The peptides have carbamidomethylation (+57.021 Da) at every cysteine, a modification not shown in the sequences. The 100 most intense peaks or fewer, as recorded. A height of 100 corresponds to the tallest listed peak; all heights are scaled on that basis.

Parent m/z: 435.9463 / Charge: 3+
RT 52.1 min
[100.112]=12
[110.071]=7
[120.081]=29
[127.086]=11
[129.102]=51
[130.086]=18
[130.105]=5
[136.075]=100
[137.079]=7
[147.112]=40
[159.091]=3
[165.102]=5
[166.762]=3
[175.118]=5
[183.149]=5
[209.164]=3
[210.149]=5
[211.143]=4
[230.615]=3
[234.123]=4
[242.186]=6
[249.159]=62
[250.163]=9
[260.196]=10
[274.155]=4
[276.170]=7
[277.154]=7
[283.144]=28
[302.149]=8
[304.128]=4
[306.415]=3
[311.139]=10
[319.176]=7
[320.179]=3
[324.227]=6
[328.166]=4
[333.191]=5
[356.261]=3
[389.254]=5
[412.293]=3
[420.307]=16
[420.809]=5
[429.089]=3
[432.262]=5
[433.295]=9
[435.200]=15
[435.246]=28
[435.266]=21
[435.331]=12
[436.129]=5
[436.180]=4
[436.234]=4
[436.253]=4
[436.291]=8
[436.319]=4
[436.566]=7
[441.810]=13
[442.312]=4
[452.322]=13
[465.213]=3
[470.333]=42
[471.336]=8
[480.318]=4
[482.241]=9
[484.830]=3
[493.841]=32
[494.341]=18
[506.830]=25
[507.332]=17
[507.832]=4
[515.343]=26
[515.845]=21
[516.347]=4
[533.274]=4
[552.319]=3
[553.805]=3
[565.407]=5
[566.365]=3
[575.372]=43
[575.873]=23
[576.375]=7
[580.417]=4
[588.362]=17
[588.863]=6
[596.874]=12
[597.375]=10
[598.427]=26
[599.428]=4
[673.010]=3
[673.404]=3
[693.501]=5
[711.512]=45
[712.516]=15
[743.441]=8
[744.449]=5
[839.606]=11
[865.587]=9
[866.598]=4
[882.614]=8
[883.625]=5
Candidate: [Carbamyl]-LYFKIKPLLK (secure)
Modified residues: carbamylation on the N-terminus
Molecular formula: C66H108N14O13
Monoisotopic mass: 1304.8220 Da
Explained intensity: 54%
Observed mass: 1304.817 Da
Order taken from the database: P7-L8
Fragment matches:
F immonium: 120.081
a1: 129.102
y1-NH3: 130.086
a1 13C: 130.105
Y immonium: 136.075
Y immonium 13C: 137.079
y1: 147.112
int PL-CO: 183.149
int PL: 211.143
y2-H2O: 242.186
y2: 260.196
int FK: 276.170
int YF-CO: 283.144
b2-H2O: 302.149
int YF: 311.139
int PLL: 324.227
y6 2+: 356.261
int FKI: 389.254
y7 2+: 420.307
y7 2+ 13C: 420.809
y4-H2O: 452.322
y4: 470.333
y4 13C: 471.336
y8 2+: 493.841
y8 2+ 13C: 494.341
int YFKI: 552.319
y9 2+: 575.372
y9 2+ 13C: 575.873
y9 2+ 13C2: 576.375
y5: 598.427
y5 13C: 599.428
y6: 711.512
y6 13C: 712.516
y7: 839.606

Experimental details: Sample organism: Homo sapiens. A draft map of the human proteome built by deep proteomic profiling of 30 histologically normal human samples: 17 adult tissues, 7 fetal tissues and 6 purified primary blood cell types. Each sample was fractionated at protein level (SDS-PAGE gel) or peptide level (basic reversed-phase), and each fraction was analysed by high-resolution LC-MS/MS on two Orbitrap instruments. Conditions of this sample: clinical group: histologically normal; time: adult; material: esophagus; extract: SDS-PAGE gel protein fractionation; method: gel fractionation, LTQ Orbitrap Velos; fraction: 24. The peptides result from digestion with trypsin. How were the ions fragmented? By HCD.